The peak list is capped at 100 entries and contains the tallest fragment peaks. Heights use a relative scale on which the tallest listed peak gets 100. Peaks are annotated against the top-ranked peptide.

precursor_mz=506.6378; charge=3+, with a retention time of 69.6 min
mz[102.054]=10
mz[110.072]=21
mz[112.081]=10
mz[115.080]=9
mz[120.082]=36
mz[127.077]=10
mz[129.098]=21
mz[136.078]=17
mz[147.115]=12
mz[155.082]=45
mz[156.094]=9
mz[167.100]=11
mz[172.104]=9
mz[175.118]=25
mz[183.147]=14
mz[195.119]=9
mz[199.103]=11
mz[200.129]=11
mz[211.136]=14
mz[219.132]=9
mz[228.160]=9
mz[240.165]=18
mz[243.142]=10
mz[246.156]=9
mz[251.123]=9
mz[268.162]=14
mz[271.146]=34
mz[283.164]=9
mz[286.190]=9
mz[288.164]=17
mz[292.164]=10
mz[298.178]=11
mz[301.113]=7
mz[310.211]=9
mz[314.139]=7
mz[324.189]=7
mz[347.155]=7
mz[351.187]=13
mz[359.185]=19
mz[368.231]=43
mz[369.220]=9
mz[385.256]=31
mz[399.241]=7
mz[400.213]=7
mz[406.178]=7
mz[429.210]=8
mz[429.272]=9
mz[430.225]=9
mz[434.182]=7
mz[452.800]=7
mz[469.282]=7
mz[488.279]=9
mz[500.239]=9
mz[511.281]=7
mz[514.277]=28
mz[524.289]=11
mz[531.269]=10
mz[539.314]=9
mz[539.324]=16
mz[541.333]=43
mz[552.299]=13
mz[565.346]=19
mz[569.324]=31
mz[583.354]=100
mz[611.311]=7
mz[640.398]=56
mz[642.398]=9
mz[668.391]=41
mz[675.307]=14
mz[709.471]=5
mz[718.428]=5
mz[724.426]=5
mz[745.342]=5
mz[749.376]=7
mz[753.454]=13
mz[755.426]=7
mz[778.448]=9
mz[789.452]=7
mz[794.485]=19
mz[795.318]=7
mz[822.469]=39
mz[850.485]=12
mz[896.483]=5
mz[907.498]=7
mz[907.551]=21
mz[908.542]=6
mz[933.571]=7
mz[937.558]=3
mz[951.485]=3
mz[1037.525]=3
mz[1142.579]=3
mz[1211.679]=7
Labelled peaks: [(175.12, "y1 +R"), (385.26, "y3 +PI"), (583.35, "y5 +PT"), (753.45, "y7 +GI"), (359.19, "b3 +MRA"), (569.32, "b5 +PL"), (668.39, "b6 +V"), (822.47, "b8 +PG"), (368.23, "y3-NH3"), (469.28, "y4-NH3"), (565.35, "y5-H2O"), (552.30, "b5-NH3"), (640.40, "a6"), (310.21, "internal PLV")]
Candidate: MRAPLVPGIPTPIR
Confidence: almost certain
Modified residues: none; Calculated mass: 1516.8912 Da; Bonds covered: 8 of 13; Species: Corynebacterium glutamicum

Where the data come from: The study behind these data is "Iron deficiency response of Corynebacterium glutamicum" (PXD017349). Organism(s): Corynebacterium glutamicum ATCC 13032. Recorded for this sample: strain: ATCC 13032; genotype: wild type; material: cells; medium: glucose minimal medium; time: late exponential phase; treatment: regular iron; dose: 36 µM iron. Protease for the digest: trypsin. Run on TripleTOF 6600.